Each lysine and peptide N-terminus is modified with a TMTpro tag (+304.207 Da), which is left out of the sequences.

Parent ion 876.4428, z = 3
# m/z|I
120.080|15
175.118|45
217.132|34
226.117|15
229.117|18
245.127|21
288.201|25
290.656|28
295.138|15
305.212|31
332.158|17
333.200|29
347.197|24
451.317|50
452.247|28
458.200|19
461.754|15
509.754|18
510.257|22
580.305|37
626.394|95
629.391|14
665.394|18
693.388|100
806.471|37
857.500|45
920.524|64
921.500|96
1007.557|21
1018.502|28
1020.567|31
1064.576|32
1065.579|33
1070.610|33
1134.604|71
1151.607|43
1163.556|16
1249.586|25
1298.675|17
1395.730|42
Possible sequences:
1) M(+15.99)AGILDVNPFSGSPQS(+79.97)PQLIR 98%
Mods: oxidation on M1 and phosphorylation on S16; Backbone bonds with an ion: 12 of 20; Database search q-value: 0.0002; Precursor neutral mass: 2626.307 Da; Stretches of unproven order: A2-G3, P9-F10, S11-S13, P14-S16, P17-L19
Fragment matches: 120.080 (imm F), 175.118 (y1+), 217.132 (internal PF-CO), 226.117 (internal PQ), 229.117 (internal LD), 245.127 (internal PF), 288.201 (y2+), 305.212 (tag ion), 332.158 (internal PFS), 452.247 (b1+), 509.754 (y8++), 510.257 (y8++ iso1), 580.305 (b3+), 626.394 (y5+), 629.391 (b4-CH4SO+), 665.394 (a4+), 693.388 (b4+), 806.471 (b5+), 857.500 (b6-CH4SO+), 920.524 (y8-H3PO4+), 921.500 (b6+), 1007.557 (y9-H3PO4+), 1018.502 (y8+), 1020.567 (b7+), 1064.576 (y10-H3PO4+), 1065.579 (y10-H3PO4+ iso1), 1070.610 (b8-CH4SO+), 1134.604 (b8+), 1151.607 (y11-H3PO4+), 1249.586 (y11+), 1298.675 (y12-H3PO4+), 1395.730 (y13-H3PO4+)

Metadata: Sample conditions: fraction: 5. The protease here was trypsin. Ions fragmented via HCD.